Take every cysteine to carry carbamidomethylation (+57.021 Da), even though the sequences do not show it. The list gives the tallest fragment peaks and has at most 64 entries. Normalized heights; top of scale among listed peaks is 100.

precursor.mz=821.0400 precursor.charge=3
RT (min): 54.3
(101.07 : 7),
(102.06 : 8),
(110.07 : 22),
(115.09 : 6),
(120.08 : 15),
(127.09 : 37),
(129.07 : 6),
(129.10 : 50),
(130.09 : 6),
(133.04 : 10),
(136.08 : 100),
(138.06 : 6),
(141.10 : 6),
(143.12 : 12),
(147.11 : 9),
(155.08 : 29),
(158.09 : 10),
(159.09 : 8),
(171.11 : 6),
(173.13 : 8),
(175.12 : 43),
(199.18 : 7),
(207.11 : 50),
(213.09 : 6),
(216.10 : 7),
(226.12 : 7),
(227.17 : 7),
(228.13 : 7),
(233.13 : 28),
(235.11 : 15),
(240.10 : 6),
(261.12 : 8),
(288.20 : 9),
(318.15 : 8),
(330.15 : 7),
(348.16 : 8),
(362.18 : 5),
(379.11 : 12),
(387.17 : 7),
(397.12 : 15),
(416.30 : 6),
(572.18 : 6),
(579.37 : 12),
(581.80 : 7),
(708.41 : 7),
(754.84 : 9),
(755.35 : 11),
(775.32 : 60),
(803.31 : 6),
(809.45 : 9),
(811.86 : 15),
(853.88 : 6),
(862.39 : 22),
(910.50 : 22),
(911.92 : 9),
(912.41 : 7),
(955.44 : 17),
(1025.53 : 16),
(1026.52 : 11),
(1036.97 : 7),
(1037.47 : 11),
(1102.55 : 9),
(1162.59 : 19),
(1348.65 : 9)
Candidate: AYGPYSVTNCGEHDTTEYKLR, probability 99%
Modified residues: only the fixed ones | Elemental formula: C106H157N29O37S | Error: -1.4 ppm | Explained intensity: 66% | Cleavages seen: 17 of 20 | Protein: Tyrosine-protein phosphatase non-receptor type 6 (PTPN6, P29350) | Location: 373-393 | Taxon: Homo sapiens
Fragment annotation:
* 175.12 = y1
* 288.20 = y2
* 416.30 = y3
* 579.37 = y4
* 708.41 = y5
* 809.45 = y6
* 910.50 = y7
* 1025.53 = y8
* 1162.59 = y9
* 581.80 = y9^2+
* 1348.65 = y11
* 754.84 = y12^2+
* 811.86 = y13^2+
* 862.39 = y14^2+
* 911.92 = y15^2+
* 955.44 = y16^2+
* 1036.97 = y17^2+
* 235.11 = b2
* 158.09 = y1-17
* 853.88 = y14-17^2+
* 207.11 = a2
* 127.09 = internal GP-28
* 155.08 = internal GP
* 216.10 = internal TN
* 233.13 = internal PY-28
* 261.12 = internal PY
* 318.15 = internal YGP
* 330.15 = internal PYS-18
* 348.16 = internal PYS
* 102.06 = imm E
* 110.07 = imm H
* 133.04 = imm C(cam)
* 136.08 = imm Y
* 755.35 = y12^2+ 13C
* 1037.47 = y17^2+ 13C

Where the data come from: Material from Homo sapiens was analysed. The sample: material: peripheral blood mononuclear cells; treatment: untreated control; extract: nuclear proteins; method: Q Exactive LC-MS/MS. Enzyme: trypsin. Ion dissociation was performed by HCD.